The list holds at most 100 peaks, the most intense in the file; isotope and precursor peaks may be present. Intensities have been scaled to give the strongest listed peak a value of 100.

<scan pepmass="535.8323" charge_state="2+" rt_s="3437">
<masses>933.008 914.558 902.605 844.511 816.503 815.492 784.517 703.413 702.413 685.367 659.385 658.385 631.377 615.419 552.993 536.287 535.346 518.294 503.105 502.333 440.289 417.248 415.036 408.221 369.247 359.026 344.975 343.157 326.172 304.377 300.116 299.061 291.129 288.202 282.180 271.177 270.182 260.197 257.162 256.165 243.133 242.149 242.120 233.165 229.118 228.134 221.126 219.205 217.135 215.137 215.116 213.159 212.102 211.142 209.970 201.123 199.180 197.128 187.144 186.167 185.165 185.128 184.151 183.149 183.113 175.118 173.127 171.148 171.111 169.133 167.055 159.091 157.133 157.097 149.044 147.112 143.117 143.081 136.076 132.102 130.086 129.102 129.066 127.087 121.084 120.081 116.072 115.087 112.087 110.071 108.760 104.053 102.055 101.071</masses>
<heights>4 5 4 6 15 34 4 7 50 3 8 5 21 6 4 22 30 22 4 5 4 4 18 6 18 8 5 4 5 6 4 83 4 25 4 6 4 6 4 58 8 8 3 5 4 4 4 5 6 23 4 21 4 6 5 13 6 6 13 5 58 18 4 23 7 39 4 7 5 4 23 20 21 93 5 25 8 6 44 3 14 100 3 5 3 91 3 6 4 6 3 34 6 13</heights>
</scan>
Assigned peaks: 175.118 (y(1)) | 288.202 (y(2)) | 417.248 (y(3)) | 518.294 (y(4)) | 631.377 (y(5)) | 702.413 (y(6)) | 815.492 (y(7)) | 914.558 (y(8)) | 157.097 (b(1)) | 256.165 (b(2)) | 369.247 (b(3)) | 440.289 (b(4)) | 271.177 (y(2)-NH3) | 129.102 (a(1)) | 102.055 (imm(E)) | 112.087 (imm(R-NH3)) | 703.413 (y(6) M+1)
Candidate peptides:
1) [Carbamyl]-LVIALTEIR 0.90
Modified residues: carbamylation on the N-terminus
Molecular formula: C48H87N13O14
Theoretical neutral mass: 1069.6495 Da
Share of listed intensity explained: 35%
Bond coverage: 8 of 8
Measured neutral mass: 1069.650 Da

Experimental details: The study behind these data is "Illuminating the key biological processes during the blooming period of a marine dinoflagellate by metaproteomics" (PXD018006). Sample source (organism): Prorocentrum donghaiense. Metaproteomic comparison of field-collected cells of the bloom-forming marine dinoflagellate Prorocentrum donghaiense at non-bloom, mid-bloom and late-bloom stages, asking how high biomass growth is sustained under low CO2 and inorganic nutrients. The deposited runs appear to be high-pH fractions of peptide samples. Proteolysis: trypsin. Precursors were fragmented using HCD; instrument: Q Exactive HF.